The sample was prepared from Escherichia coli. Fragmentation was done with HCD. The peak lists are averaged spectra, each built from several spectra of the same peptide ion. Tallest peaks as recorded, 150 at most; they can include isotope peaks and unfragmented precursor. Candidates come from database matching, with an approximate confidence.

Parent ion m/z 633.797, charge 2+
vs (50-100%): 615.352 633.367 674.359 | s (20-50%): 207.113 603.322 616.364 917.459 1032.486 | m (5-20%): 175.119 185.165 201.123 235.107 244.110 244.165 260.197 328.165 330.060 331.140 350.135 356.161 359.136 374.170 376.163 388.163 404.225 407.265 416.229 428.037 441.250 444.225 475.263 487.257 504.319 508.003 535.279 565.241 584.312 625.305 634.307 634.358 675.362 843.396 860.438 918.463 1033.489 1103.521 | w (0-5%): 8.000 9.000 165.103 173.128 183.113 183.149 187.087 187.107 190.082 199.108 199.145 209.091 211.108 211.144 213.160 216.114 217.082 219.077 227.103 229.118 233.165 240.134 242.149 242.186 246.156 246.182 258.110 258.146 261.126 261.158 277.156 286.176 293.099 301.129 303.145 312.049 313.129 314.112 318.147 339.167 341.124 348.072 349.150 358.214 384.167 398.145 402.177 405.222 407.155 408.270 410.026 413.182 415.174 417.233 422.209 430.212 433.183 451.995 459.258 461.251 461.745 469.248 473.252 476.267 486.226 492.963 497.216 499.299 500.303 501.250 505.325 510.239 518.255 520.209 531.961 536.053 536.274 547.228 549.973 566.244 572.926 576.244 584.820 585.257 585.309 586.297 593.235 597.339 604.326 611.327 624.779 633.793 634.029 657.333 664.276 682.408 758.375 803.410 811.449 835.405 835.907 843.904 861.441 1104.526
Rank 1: YADGWAQAGTAR
Chance of being right: 99%
PTMs: none; Elemental formula: C55H79N17O18; Calculated mass: 1265.5789 Da; Matched intensity: 34%; Bonds covered: 10 of 11
Labelled peaks:
- y1, 175.119
- y2, 246.156
- y4, 404.225
- y5, 475.263
- y6, 603.322
- y7, 674.359
- y8, 860.438
- y9, 917.459
- y10, 1032.486
- y11, 1103.521
- b2, 235.107
- b3, 350.135
- b4, 407.155
- b5, 593.235
- b6, 664.276
- y6-NH3, 586.297
- y7-NH3, 657.333
- y8-NH3(2+), 422.209
- a2, 207.113
- a5, 565.241
- prec(2+), 633.793
- int. AQAG, 328.165
- int. DGW, 359.136
- y4 isotope, 405.222
- y5 isotope, 476.267
- a5 isotope, 566.244
- y6 isotope, 604.326
- y7 isotope, 675.362
- y8 isotope, 861.441
- y9 isotope, 918.463
- y10 isotope, 1033.489
- y11 isotope, 1104.526